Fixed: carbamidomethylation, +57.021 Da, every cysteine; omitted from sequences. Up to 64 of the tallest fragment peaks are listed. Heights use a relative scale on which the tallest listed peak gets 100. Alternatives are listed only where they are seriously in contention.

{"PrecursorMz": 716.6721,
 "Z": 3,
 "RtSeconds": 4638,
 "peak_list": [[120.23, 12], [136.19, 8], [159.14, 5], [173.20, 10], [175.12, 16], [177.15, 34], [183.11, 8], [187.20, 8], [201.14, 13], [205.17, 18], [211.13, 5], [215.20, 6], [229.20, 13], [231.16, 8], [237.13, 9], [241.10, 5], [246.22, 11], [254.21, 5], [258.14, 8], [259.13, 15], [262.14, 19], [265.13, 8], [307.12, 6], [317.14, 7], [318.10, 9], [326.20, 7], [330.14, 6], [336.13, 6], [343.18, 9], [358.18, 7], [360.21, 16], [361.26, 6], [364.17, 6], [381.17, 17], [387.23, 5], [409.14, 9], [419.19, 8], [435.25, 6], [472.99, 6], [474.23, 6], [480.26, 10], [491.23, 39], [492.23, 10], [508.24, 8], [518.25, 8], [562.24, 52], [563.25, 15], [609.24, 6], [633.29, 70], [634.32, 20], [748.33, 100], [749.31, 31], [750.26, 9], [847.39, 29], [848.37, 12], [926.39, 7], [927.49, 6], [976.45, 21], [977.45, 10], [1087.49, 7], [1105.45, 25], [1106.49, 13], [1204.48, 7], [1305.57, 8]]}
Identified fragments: 120.23 [imm F] | 136.19 [imm Y] | 175.12 [y1] | 177.15 [a2] | 205.17 [b2] | 229.20 [y2-NH3] | 246.22 [y2 or y4++] | 262.14 [b3] | 317.14 [y6++] | 343.18 [y3-NH3] | 360.21 [y3] | 381.17 [a4] | 409.14 [b4] | 480.26 [a5] | 491.23 [y4] | 492.23 [y4 M+1] | 508.24 [b5] | 562.24 [y5] | 563.25 [y5 M+1] | 609.24 [b6] | 633.29 [y6] | 634.32 [y6 M+1] | 748.33 [y7] | 749.31 [y7 M+1] | 847.39 [y8] | 848.37 [y8 M+1] | 926.39 [b9-H2O] | 976.45 [y9] | 977.45 [y9 M+1] | 1087.49 [y10-H2O] | 1105.45 [y10] | 1106.49 [y10 M+1] | 1204.48 [y11] | 1305.57 [y12]
Ranking: {"GFGFVTYATVEEVDAAMNAR": "90%", "VMNEKLQHCMELTDLMR": "5%"}
Another sequence also explains some of the peaks.
Modified residues: none; Elemental formula: C95H142N24O31S; Monoisotopic mass: 2146.9994 Da; Error: -2.3 ppm; Cleavages seen: 16 of 19

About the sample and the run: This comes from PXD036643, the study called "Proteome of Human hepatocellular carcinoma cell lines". The sample was taken from Homo sapiens. Conditions of this sample: run type: fraction series; strain: HCCLM3; material: cultured cells; health: hepatocellular carcinoma; medium: DMEM with 10% fetal bovine serum; extract: whole-cell lysate tryptic peptides, high-pH reversed-phase fractionated; fraction: 5. The proteins underwent trypsin digestion. Acquired on Q Exactive HF with HCD. Expect fragment mass errors of up to 0.5 m/z.